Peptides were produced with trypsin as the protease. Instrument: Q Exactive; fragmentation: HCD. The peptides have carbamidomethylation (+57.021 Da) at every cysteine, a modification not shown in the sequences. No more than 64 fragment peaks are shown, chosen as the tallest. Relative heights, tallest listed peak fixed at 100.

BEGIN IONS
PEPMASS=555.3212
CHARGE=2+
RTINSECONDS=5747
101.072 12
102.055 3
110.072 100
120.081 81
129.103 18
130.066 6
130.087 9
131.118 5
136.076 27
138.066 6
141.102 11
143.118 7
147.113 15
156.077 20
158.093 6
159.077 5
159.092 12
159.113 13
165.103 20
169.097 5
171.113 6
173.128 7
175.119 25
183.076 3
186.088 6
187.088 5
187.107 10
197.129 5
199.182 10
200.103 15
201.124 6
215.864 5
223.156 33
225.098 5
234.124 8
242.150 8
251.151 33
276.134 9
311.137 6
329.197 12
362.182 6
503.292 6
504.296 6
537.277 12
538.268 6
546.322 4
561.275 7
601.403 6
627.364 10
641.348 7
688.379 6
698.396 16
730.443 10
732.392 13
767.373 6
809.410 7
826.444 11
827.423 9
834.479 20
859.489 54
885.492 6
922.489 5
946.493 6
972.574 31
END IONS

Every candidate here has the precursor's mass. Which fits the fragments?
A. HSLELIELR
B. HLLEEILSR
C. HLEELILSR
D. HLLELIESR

Option C, HLEELILSR. b and y ions with a match: 3 for A, 4 for B, 6 for C and 4 for D.

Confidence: 99%
Fragment assignments:
  102.055 imm. E
  110.072 imm. H
  158.093 y1-17
  175.119 y1
  223.156 a2
  251.151 b2
  362.182 b3-18
  601.403 y5
  730.443 y6
  859.489 y7
  972.574 y8